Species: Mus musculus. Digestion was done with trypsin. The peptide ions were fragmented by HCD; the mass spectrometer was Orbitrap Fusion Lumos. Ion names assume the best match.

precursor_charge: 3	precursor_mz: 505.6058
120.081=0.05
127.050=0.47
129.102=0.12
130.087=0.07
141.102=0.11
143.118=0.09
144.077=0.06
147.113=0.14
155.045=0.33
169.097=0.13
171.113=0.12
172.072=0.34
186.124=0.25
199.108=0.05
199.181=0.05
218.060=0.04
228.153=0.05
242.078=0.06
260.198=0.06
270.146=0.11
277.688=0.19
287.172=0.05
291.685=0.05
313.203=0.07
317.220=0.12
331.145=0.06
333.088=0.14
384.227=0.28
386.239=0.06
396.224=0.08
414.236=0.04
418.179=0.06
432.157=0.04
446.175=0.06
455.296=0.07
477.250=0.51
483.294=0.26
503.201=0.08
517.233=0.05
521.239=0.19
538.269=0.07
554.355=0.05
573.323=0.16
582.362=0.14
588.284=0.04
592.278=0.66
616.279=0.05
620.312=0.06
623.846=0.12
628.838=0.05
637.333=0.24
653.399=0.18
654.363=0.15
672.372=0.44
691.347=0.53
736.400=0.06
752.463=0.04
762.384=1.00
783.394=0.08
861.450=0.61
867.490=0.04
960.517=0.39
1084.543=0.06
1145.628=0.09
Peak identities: y1 +K at 147.113, y2 +I at 260.198, y3 +G at 317.220, y4 +C[Carbamidomethyl] at 477.250, y5 +D at 592.278, y6 +V at 691.347, y7 +A at 762.384, y8 +V at 861.450, y9 +V at 960.517, y10 +K[Carbamidomethyl] at 1145.628, y10++ at 573.323, y11++ +T at 623.846, y12++ +P at 672.372, b2 +GN at 172.072, b6 at 654.363, y1-H2O at 129.102, y1-NH3 at 130.087, b2-NH3 at 155.045, b6-NH3 at 637.333, b7-NH3 at 736.400, a2 at 144.077, int(VA-CO) at 143.118, int(VA) at 171.113, int(PT) at 199.108, int(C[Carbamidomethyl]G) at 218.060, int(TK[Carbamidomethyl]) at 287.172, int(C[Carbamidomethyl]GI) at 331.145, int(DC[Carbamidomethyl]G) at 333.088, int(PTK[Carbamidomethyl]) at 384.227, int(TK[Carbamidomethyl]V) at 386.239, int(VDC[Carbamidomethyl]G) at 432.157, int(AVDC[Carbamidomethyl]) at 446.175, int(K[Carbamidomethyl]VVA) at 455.296, int(PTK[Carbamidomethyl]V) at 483.294, int(PTK[Carbamidomethyl]VV) at 582.362, int(PTK[Carbamidomethyl]VVA) at 653.399
Sequence: GNPTK[Carbamidomethyl]VVAVDC[Carbamidomethyl]GIK (prob. 90%)
Calculated mass: 1513.7923 Da | Precursor mass error: +2.2 ppm | Matched intensity: 75% | Bond coverage: 12 of 13 | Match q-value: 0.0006 | Precursor neutral mass: 1513.796 Da